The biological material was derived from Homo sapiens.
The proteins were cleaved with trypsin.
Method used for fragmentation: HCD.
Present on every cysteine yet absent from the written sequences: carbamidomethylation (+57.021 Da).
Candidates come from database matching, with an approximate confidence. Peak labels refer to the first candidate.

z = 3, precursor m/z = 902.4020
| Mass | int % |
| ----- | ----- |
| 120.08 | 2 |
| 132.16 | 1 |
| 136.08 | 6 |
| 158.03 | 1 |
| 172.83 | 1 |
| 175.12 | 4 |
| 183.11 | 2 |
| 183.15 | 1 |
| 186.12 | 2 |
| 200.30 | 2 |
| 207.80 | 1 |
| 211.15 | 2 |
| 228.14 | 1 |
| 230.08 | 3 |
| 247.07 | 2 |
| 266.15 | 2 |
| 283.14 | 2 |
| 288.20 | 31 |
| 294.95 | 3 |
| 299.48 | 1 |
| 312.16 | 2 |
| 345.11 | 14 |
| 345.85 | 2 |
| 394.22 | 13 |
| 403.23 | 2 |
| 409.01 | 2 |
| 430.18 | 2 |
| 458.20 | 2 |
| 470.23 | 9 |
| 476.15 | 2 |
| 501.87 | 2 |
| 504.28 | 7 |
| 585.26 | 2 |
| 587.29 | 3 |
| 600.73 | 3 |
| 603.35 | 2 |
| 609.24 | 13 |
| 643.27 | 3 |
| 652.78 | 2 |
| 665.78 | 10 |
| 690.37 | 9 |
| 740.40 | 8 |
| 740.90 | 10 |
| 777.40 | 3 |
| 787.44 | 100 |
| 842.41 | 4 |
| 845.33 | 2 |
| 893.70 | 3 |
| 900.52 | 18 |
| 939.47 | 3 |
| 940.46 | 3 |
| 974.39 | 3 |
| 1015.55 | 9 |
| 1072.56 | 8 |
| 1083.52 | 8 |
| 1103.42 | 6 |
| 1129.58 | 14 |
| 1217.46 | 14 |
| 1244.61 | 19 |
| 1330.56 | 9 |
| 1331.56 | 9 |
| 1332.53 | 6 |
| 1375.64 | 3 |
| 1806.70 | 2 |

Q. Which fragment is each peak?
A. 175.12 (y1), 288.20 (y2), 403.23 (y3), 504.28 (y4), 603.35 (y5), 690.37 (y6), 787.44 (y7), 394.22 (y7^2), 900.52 (y8), 1015.55 (y9), 1072.56 (y10), 1129.58 (y11), 1244.61 (y12), 1375.64 (y13), 845.33 (b6), 974.39 (b7), 1103.42 (b8), 1217.46 (b9), 609.24 (b9^2), 1330.56 (b10), 665.78 (b10^2), 600.73 (b9-NH3^2), 283.14 (a2), 183.15 (int(LP-CO)), 211.15 (int(LP)), 230.08 (int(DGG)), 247.07 (int(MD)), 345.11 (int(DGGD)), 120.08 (immonium F), 136.08 (immonium Y), 1331.56 (b10 isotope)

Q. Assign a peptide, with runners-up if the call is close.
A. YFSHYM[Oxidation]EENLMDGGDLPSVTDIR, 99%

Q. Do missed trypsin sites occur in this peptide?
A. No missed cleavages.

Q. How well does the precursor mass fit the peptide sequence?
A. The theoretical m/z is 902.4001, which gives an error of +2.1 ppm.